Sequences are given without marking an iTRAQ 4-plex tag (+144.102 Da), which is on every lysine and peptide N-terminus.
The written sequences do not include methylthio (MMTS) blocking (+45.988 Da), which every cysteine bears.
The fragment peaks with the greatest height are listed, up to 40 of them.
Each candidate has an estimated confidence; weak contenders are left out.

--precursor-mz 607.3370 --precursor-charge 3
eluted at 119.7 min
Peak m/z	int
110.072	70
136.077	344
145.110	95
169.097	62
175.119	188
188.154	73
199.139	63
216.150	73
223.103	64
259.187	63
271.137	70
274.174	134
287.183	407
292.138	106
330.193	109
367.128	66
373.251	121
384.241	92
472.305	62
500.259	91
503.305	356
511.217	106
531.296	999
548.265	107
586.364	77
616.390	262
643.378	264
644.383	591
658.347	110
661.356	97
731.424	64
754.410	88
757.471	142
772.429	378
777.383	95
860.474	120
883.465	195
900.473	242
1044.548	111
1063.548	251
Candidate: AAPFLIYQEGNVVVR, confident, 99%
Chemical formula: C82[13C]3H134N21[15N]O22; Calculated monoisotopic mass: 1819.0114 Da; Precursor mass error: -12.2 ppm; Matched intensity: 78%; Backbone bonds with an ion: 12 of 14; Protein: Ribonuclease E (rne, A0A2W1JZW1); Residues: 200-214; Organism: Acidithiobacillus ferrooxidans
Fragment assignments: 136.077 Imm-Y | 145.110 tag ion | 169.097 internal AP | 175.119 y1 | 188.154 a1 | 216.150 b1 | 259.187 a2 | 271.137 internal GNV | 287.183 b2 | 373.251 y3 | 384.241 b3 | 503.305 a4 | 531.296 b4 | 586.364 y5 | 616.390 a5 | 643.378 y6 | 644.383 b5 | 754.410 y7-H2O | 757.471 b6 | 772.429 y7 | 883.465 y8-NH3 | 900.473 y8 | 1063.548 y9

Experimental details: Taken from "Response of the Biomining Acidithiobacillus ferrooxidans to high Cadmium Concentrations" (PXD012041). Sample source (organism): Acidithiobacillus ferrooxidans ATCC 53993. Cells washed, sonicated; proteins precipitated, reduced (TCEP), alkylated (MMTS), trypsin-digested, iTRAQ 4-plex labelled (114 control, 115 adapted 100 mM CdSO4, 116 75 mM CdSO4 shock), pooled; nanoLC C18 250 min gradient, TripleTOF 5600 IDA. Sample conditions: strain: ATCC 53993; material: cells; itraq mix: control (114), adapted to 100 mM CdSO4 (115), 60 min shock in 75 mM CdSO4 (116). enzyme=trypsin. Which instrument? TripleTOF 5600.